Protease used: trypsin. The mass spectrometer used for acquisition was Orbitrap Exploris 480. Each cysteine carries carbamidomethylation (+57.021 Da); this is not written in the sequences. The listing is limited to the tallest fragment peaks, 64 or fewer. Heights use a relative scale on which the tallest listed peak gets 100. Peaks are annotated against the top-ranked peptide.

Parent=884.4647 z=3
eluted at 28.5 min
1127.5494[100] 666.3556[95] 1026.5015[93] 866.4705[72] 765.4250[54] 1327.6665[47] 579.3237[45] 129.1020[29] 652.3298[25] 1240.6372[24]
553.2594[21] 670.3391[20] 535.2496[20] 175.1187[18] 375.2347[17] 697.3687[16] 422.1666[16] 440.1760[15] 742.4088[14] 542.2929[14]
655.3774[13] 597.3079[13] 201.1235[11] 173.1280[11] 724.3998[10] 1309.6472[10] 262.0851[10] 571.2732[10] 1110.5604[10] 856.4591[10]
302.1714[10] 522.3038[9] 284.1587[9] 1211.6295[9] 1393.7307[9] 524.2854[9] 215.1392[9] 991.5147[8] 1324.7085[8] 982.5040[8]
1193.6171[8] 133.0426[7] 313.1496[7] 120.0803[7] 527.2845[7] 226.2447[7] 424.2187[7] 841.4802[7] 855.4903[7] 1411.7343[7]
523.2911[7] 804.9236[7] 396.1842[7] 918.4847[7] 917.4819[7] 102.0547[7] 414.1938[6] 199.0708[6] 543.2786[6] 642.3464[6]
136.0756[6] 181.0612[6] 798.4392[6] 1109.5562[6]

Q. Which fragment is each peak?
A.
102.0547	a1
120.0803	F immonium
133.0426	C(cam) immonium
173.1280	internal-SL-CO
175.1187	y1
199.0708	b2-H2O
201.1235	internal-SL
215.1392	internal-TL
262.0851	internal-TC
284.1587	internal-TLS-H2O
302.1714	internal-TLS
313.1496	internal-PSQ
375.2347	y3
440.1760	b5-H2O
522.3038	y4
527.2845	internal-PSQTL
543.2786	a6
553.2594	b6-H2O
571.2732	b6
579.3237	y5
597.3079	b12-H2O++
642.3464	a7
652.3298	b7-H2O
666.3556	y6
670.3391	b7
697.3687	b14-H2O++
765.4250	y7
798.4392	b8
804.9236	b16-NH3++
866.4705	y8
991.5147	y18++
1026.5015	y9
1127.5494	y10
1193.6171	b12-H2O
1211.6295	b12
1240.6372	y11
1309.6472	y12-H2O
1324.7085	b13
1327.6665	y12
1393.7307	b14-H2O
1411.7343	b14

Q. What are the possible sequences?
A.
#1 ESGPSLVKPSQTLSLTCTVSGFSLR: confident

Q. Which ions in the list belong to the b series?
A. b6, b7, b8, b12, b13 and b14.

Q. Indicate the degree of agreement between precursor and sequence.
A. Theoretical m/z 884.4618; mass error +3.3 ppm.